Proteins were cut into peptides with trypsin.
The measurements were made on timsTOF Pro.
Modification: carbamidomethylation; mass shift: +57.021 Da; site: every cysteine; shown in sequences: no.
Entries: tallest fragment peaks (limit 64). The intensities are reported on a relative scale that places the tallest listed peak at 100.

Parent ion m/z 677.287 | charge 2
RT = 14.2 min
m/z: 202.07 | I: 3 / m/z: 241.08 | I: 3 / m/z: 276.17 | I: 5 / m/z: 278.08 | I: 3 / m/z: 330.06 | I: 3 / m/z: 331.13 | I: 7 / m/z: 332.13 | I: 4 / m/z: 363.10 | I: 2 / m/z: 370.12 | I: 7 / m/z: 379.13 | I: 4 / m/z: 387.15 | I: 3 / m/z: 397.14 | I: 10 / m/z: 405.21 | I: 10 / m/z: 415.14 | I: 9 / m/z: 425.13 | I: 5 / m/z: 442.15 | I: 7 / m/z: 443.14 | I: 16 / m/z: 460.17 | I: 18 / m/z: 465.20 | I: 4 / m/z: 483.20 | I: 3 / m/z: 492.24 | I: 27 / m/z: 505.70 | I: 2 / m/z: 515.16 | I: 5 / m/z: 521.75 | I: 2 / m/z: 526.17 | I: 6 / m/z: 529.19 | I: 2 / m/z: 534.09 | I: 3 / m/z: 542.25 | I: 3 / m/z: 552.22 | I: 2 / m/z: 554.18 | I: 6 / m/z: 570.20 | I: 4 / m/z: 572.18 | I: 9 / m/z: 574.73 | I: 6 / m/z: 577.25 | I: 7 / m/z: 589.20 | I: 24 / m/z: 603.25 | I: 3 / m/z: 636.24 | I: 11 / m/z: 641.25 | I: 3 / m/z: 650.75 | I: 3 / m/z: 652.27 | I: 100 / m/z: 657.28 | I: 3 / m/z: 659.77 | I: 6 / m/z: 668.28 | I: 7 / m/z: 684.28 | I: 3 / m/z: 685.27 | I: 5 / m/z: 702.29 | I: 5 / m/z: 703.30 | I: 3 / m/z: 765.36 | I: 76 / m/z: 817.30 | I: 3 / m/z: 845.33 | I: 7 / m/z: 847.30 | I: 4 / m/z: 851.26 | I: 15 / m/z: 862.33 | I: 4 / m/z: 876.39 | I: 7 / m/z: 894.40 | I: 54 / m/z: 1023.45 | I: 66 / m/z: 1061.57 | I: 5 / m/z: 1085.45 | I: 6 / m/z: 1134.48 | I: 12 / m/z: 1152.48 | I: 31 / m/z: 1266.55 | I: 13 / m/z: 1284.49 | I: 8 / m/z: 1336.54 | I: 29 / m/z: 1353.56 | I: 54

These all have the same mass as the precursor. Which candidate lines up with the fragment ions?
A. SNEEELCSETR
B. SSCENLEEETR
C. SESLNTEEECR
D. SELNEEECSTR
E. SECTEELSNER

A (SNEEELCSETR). Matched b and y fragment ions: 13 for A, 2 for B, 0 for C, 3 for D and 0 for E.

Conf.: 99%
Assigned peaks:
652.27  y5
765.36  y6
1023.45  y8
894.40  y7
1353.56  p
1152.48  y9
492.24  y4
589.20  b5
460.17  b4
443.14  b4-NH3
1134.48  y9-H2O
405.21  y3
572.18  b5-NH3
331.13  b3
876.39  y7-H2O
668.28  p-H2O++
442.15  b4-H2O
702.29  b6
276.17  y2
685.27  b6-NH3
862.33  b7
684.28  b6-H2O